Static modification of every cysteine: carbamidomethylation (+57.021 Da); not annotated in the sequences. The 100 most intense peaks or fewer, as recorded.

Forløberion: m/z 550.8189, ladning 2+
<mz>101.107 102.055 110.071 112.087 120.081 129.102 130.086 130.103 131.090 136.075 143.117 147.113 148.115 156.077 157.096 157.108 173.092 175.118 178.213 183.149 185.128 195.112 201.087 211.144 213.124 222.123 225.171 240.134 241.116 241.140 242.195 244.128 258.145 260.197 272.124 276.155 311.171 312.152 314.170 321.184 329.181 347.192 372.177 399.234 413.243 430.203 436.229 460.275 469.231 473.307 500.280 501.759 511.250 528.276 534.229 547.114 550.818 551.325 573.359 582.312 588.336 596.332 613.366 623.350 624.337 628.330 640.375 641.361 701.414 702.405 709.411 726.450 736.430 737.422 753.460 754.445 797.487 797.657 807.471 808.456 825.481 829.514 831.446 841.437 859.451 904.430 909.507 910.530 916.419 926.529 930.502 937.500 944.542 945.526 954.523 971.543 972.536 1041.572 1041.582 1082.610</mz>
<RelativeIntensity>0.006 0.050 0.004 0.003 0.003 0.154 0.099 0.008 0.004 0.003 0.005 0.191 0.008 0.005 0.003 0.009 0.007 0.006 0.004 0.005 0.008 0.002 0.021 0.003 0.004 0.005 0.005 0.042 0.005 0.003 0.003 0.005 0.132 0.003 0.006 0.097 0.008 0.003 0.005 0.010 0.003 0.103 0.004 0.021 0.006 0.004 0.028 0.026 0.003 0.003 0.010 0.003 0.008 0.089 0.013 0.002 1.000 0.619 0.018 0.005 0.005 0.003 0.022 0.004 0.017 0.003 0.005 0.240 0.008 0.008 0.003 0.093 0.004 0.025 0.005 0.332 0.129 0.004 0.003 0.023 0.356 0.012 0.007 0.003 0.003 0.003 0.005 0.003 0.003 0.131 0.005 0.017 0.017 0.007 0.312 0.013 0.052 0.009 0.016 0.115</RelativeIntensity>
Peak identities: immonium K 101.107, immonium E 102.055, immonium R-NH3 112.087, y1-H2O 129.102, y1-NH3 130.086, y1-NH3 isotope 131.090, y1 147.113, y1 isotope 148.115, int(AE-CO) 173.092, int(LA) 185.128, int(AE) 201.087, a2 242.195, y2-H2O 258.145, y2 276.155, int(LAE) 314.170, b5 2+ 321.184, y3-H2O 329.181, y3 347.192, int(IEE) 372.177, b3 399.234, b7 2+ 413.243, y4 460.275, a4 500.280, b4-NH3 511.250, b4 528.276, precursor 2+ 550.818, precursor 2+ isotope 551.325, y5 573.359, a5 613.366, b5-H2O 623.350, b5-NH3 624.337, b5 641.361, y6 702.405, a6 726.450, b6-H2O 736.430, b6-NH3 737.422, b6 754.445, a7 797.487, b7-H2O 807.471, b7-NH3 808.456, b7 825.481, y7 831.446, a8 926.529, b8-NH3 937.500, b8 954.523
Top candidate: RIEELLAEK, 99%
Share of listed intensity explained: 90%; Bonds covered: 7 of 8; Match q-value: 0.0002; Neutral mass: 1099.623 Da; Order not shown by the fragments: R1-I2

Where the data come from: Experimental condition: material: cells. Proteolysis was carried out with trypsin. Which instrument? Orbitrap Fusion Lumos.